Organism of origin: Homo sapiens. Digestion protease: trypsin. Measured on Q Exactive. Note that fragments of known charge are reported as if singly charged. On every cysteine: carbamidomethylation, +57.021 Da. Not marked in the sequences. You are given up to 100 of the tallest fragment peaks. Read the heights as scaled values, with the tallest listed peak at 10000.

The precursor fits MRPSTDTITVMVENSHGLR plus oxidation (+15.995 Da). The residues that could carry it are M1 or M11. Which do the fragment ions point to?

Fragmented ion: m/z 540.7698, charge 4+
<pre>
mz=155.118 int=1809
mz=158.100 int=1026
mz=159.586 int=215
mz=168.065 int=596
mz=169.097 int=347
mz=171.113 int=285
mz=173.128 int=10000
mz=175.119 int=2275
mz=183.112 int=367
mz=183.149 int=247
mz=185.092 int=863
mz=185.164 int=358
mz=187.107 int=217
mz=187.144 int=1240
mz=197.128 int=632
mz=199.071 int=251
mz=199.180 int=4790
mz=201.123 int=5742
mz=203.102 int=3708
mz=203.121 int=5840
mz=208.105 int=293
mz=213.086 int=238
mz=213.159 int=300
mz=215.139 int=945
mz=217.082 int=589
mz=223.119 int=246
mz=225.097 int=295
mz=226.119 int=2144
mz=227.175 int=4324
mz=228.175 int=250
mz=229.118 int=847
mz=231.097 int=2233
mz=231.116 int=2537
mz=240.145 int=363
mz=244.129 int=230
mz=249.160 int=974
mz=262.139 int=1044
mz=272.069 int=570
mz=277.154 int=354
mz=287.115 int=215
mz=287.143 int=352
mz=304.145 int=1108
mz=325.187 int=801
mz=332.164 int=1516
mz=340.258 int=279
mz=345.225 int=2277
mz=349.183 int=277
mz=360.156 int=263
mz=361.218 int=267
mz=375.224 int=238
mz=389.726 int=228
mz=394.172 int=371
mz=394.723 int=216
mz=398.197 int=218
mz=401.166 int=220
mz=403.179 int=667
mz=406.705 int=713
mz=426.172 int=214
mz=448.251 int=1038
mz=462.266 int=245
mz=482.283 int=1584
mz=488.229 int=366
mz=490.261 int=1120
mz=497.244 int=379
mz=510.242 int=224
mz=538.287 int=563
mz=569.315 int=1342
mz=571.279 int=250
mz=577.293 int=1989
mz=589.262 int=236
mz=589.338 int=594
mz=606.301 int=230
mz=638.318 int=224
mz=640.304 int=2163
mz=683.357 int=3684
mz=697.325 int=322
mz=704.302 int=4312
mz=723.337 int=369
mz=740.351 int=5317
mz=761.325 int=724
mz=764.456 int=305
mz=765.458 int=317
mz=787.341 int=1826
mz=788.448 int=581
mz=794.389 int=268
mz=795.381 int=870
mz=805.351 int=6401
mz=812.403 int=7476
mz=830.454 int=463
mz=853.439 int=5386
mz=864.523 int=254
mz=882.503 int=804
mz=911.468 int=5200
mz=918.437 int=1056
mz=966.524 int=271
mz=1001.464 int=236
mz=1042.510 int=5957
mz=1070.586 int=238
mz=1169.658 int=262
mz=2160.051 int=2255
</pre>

ion(s): b(6) at 704.302, b(7) at 805.351 and y(9) at 1042.510 | fits: M1 | does not fit: M11. The residue carrying it is M1: M[+15.9949]RPSTDTITVMVENSHGLR.

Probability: 0.99
What each peak is: y(1) (175.12), y(3) (345.23), y(4) (482.28), y(5) (569.32), y(6) (683.36), y(7) (812.40), y(7)++ (406.71), y(8) (911.47), y(9) (1042.51), b(2) (304.15), b(4) (488.23), b(6) (704.30), b(7) (805.35), b(7)++ (403.18), b(8) (918.44), b(9)++ (510.24), y(7)-H2O (794.39), y(7)-NH3 (795.38), b(2)-CH4SO (240.15), b(2)-NH3 (287.12), b(6)-CH4SO (640.30), b(7)-H2O (787.34), b(7)-H2O++ (394.17), b(9)-H2O (1001.46), parent (2160.05), internal TVM (332.16), internal MVE (360.16), internal PSTD (401.17)